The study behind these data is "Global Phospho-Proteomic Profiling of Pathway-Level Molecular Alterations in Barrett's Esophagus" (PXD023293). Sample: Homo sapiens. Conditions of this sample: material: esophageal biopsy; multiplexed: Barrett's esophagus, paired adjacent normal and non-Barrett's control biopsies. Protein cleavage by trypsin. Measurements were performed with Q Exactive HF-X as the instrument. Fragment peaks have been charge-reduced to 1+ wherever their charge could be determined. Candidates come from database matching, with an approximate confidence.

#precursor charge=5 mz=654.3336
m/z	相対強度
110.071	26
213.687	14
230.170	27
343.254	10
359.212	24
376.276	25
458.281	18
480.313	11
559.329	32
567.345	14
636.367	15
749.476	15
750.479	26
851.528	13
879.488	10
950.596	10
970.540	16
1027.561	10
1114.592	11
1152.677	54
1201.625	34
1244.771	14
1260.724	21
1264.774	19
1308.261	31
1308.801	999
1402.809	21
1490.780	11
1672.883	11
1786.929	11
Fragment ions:
mz,ion
1260.724,y9
1490.780,y11 +DD
343.254,b1 +(tmt)-L
480.313,b2 +H
567.345,b3 +S
879.488,b6 +SPQ
636.367,b4-H2O
110.071,H immonium
230.170,tag ion
Assignment: (tmt)-LHSSPQM(ox)AAQHNMVDDGSGK(tmt)VEIWR (tentative) or (tmt)-LHSSPQMAAQHNM(ox)VDDGSGK(tmt)VEIWR (tentative)
Protein's organism: Homo sapiens; Observed mass: 3266.632 Da